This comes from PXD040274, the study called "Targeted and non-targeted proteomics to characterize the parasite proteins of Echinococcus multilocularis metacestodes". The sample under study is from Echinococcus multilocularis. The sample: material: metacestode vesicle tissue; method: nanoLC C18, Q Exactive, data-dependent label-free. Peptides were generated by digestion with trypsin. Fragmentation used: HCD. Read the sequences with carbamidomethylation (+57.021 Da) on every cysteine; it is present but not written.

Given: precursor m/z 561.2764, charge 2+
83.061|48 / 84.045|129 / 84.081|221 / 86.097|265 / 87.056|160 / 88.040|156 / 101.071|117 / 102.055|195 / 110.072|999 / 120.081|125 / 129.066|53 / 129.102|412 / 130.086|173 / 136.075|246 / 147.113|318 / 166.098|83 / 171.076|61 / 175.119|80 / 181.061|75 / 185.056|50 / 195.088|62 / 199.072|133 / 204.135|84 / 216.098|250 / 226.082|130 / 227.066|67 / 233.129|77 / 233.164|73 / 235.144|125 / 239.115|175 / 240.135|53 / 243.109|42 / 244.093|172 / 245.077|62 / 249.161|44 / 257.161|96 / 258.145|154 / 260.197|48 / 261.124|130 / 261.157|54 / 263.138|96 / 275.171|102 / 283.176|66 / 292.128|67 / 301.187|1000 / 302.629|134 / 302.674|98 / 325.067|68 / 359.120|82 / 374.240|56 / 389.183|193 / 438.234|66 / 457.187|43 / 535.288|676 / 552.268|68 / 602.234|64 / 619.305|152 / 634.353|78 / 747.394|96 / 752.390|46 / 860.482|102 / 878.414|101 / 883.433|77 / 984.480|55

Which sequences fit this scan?
HTMSYQNLK
Probability: 99%

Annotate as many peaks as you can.
84.045	immonium Q-NH3
84.081	immonium K-NH3
86.097	immonium L/I
87.056	immonium N
101.071	immonium Q
110.072	immonium H
129.102	y1-H2O
130.086	y1-NH3
136.075	immonium Y
147.113	y1
239.115	b2
260.197	y2
374.240	y3
457.187	b4
552.268	precursor-H2O^2+
602.234	b5-H2O
752.390	y6
883.433	y7
984.480	y8
Probable second peptide in the scan: NEDEVPYQK, charge 2, m/z 561.26; its peaks: b2 244.093, y2 275.171, b3 359.120, y3 438.234, y4 535.288, y5 634.353